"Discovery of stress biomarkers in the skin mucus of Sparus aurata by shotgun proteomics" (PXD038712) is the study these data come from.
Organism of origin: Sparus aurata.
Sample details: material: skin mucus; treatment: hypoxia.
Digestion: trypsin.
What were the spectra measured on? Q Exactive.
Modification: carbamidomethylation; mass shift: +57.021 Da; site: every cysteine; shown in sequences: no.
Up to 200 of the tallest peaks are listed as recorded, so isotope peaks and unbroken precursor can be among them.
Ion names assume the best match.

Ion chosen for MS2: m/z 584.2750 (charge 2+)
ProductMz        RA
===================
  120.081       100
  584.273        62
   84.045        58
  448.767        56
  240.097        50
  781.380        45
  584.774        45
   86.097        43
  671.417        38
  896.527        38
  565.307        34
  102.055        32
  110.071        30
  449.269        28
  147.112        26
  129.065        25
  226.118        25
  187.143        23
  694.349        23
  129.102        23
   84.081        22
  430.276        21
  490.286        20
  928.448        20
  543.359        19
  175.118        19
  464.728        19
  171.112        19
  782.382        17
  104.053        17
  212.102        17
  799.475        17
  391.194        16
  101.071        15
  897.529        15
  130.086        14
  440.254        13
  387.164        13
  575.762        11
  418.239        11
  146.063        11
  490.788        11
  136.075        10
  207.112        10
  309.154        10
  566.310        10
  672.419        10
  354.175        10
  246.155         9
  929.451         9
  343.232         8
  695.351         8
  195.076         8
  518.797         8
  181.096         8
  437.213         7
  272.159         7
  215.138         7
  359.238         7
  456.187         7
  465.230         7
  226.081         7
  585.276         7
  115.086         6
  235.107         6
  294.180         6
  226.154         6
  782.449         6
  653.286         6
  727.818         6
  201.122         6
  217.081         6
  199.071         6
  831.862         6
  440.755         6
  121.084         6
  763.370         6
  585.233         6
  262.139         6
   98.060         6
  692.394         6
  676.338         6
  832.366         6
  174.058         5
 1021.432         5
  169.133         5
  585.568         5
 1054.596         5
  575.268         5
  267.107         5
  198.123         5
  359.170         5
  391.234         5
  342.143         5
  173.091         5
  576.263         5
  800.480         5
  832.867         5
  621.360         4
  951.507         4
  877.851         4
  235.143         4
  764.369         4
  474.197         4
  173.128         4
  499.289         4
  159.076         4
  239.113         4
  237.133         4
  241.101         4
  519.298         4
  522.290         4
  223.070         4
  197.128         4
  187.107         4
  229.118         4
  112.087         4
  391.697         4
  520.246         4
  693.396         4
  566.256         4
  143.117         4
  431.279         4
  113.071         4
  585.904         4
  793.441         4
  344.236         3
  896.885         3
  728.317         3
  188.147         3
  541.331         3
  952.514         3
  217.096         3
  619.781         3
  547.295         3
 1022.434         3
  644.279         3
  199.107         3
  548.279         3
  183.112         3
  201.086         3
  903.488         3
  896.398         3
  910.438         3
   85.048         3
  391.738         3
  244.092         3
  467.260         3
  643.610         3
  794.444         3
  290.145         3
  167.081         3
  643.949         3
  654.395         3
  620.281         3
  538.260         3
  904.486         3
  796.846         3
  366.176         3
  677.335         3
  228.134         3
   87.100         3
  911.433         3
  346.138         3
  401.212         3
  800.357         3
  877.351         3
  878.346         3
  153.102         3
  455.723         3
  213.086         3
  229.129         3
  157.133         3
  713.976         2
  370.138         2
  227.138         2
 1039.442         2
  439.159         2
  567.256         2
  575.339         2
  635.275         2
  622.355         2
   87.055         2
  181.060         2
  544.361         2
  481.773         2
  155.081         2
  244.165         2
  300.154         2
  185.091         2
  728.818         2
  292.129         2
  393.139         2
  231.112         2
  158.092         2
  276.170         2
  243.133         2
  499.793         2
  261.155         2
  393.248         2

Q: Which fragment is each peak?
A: 120.081: imm F, 584.273: prec(2+), 84.045: a1, 240.097: b2, 781.380: y6, 584.774: prec(2+) 13C, 565.307: y4, 102.055: imm E, 147.112: y1, 694.349: y5, 129.102: y1-18, 84.081: imm K-17, 928.448: y7, 464.728: y7(2+), 782.382: y6 13C, 212.102: a2, 391.194: y6(2+), 101.071: imm Q, 130.086: y1-17, 387.164: b3, 575.762: prec-17(2+), 418.239: y3, 566.310: y4 13C, 929.451: y7 13C, 695.351: y5 13C, 456.187: b4-18, 465.230: y7(2+) 13C, 585.276: prec(2+) 13C2, 121.084: imm F 13C, 763.370: y6-18, 262.139: y2, 676.338: y5-18, 1021.432: b8, 575.268: prec-18(2+), 359.170: a3, 576.263: prec-17(2+) 13C, 764.369: y6-18 13C, 474.197: b4, 241.101: b2 13C, 223.070: b2-17, 112.087: imm R-17, 391.697: y6(2+) 13C, 520.246: y8-17(2+), 547.295: y4-18, 1022.434: b8 13C, 548.279: y4-17, 910.438: y7-18, 85.048: a1 13C, 677.335: y5-18 13C, 911.433: y7-18 13C, 401.212: y3-17, 455.723: y7-18(2+), 370.138: b3-17

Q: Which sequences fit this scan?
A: [Gln->pyro-Glu]-QQFSEFRDK
Posterior probability: 99%

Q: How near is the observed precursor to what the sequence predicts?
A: Using the theoretical m/z of 584.2751, one obtains an error of -0.2 ppm.